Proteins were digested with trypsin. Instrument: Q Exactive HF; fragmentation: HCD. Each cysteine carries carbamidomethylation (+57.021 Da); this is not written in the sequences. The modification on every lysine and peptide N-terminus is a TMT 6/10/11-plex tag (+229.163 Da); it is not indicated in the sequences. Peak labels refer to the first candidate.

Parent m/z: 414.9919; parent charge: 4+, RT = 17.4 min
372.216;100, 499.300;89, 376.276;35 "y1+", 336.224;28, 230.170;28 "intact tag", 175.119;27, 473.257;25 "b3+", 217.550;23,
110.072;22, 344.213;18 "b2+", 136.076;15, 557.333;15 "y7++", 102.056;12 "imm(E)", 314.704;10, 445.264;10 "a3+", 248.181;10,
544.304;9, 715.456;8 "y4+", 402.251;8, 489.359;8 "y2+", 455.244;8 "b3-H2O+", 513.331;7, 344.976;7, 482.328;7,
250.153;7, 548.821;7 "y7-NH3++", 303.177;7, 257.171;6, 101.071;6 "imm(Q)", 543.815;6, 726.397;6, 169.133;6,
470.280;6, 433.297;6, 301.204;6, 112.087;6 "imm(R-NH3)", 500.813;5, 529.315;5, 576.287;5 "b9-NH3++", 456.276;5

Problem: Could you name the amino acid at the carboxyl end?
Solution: K, lysine.

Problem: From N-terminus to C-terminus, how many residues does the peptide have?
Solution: The peptide has 11 residues.

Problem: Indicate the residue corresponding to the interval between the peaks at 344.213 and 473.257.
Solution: A difference of 129.044 is observed; it matches glutamate (E), residue mass 129.043.

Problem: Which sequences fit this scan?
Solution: GGEANQRPELK
Confidence: 99%

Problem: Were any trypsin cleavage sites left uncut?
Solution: No.

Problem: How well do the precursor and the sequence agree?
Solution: We calculate m/z 414.9913, so the error is +1.5 ppm.